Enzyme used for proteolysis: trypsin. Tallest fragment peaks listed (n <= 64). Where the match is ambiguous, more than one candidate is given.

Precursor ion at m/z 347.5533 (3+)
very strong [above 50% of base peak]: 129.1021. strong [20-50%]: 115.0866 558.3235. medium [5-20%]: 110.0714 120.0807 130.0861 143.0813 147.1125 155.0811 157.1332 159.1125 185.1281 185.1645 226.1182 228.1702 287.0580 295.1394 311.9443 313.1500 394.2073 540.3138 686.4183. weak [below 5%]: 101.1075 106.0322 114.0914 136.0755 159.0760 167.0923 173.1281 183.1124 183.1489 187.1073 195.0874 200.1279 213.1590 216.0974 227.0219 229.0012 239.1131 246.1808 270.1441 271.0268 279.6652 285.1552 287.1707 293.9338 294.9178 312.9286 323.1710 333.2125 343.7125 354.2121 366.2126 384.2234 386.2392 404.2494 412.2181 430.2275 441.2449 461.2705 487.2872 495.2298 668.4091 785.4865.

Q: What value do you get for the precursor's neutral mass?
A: From (m/z − 1.00728) × 3 we get 1039.638 Da.

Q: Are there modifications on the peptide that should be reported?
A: No modifications to list.

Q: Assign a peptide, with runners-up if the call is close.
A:
1. AALVKPGASVK (near certain, 99%)

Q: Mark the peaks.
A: 101.11: imm. K, 115.09: a2, 129.10: y1-H2O, 130.09: y1-NH3, 143.08: b2, 147.11: y1, 216.10: int GAS, 226.12: int PGA, 228.17: a3, 246.18: y2, 279.67: y6++, 313.15: int PGAS, 333.21: y3, 343.71: y7++, 354.21: int KPGA, 386.24: y4-H2O, 404.25: y4, 412.22: int PGASV, 461.27: y5, 540.31: y6-H2O, 558.32: y6, 668.41: y7-H2O, 686.42: y7, 785.49: y8

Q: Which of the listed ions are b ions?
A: b2.

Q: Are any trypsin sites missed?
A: There are none.

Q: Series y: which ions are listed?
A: y1, y2, y3, y4, y5, y6, y7 and y8.